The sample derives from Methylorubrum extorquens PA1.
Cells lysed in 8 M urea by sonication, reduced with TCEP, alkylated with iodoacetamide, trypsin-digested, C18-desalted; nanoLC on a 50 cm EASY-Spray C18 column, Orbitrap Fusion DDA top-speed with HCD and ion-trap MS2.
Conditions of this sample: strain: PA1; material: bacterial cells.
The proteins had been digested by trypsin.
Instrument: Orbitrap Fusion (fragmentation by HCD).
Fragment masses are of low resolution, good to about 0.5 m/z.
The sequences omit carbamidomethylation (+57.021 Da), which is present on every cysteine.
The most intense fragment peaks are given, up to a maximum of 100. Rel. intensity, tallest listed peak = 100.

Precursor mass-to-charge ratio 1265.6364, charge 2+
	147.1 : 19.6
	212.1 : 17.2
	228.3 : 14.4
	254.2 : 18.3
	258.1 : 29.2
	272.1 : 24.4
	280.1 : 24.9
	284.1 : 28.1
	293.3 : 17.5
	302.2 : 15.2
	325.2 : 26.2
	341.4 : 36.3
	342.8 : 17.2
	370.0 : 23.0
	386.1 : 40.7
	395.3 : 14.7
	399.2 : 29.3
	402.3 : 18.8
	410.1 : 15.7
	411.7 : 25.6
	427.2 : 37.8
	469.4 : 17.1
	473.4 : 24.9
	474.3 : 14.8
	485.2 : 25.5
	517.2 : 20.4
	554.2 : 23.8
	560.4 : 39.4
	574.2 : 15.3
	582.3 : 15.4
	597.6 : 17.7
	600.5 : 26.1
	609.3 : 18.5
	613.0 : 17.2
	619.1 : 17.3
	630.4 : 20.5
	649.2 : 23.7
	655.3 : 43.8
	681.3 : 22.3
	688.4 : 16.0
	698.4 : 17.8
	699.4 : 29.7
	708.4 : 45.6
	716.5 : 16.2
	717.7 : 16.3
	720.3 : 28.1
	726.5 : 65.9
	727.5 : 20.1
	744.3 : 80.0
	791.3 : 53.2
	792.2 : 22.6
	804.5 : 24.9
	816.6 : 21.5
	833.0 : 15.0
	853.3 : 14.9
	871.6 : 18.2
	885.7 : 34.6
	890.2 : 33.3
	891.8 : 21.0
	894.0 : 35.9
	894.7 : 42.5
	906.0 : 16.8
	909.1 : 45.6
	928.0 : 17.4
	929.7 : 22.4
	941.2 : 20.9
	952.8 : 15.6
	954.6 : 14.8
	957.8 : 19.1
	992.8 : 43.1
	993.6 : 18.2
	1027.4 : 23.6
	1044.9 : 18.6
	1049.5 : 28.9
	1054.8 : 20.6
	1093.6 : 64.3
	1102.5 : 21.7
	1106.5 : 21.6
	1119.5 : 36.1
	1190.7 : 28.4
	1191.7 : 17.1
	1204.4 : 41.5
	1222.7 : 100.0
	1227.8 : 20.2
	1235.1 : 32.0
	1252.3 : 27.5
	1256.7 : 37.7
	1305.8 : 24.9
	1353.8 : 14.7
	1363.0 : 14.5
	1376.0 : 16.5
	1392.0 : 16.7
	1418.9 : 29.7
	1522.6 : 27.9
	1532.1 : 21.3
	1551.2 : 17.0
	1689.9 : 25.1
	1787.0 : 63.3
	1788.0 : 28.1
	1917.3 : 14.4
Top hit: AVTAEGSGAPGTLLDAAGTVACGTGAVR
Conf.: confident, 99%
PTMs: only the fixed ones | Calculated mass: 2529.2493 Da | Mass error: +3.5 ppm | Matched intensity: 33% | Cleavages seen: 13 of 27 | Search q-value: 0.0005
Peak annotations: b_3-H2O 254.2; b_3 272.1; b_4-H2O 325.2; y_4 402.3; y_5-H2O 485.2; y_6 560.4; b_8-H2O 655.3; a_9 716.5; y_7 720.3; b_9-H2O 726.5; b_9-H2O+i 727.5; b_9 744.3; y_8 791.3; y_8+i 792.2; y_9 890.2; y_19^2 894.0; y_20^2 929.7; y_12-NH3 1102.5; y_12 1119.5; y_13 1190.7; y_13+i 1191.7; precursor-H2O^2 1256.7; y_14 1305.8; y_15 1418.9; y_18 1689.9; y_19 1787.0; y_19+i 1788.0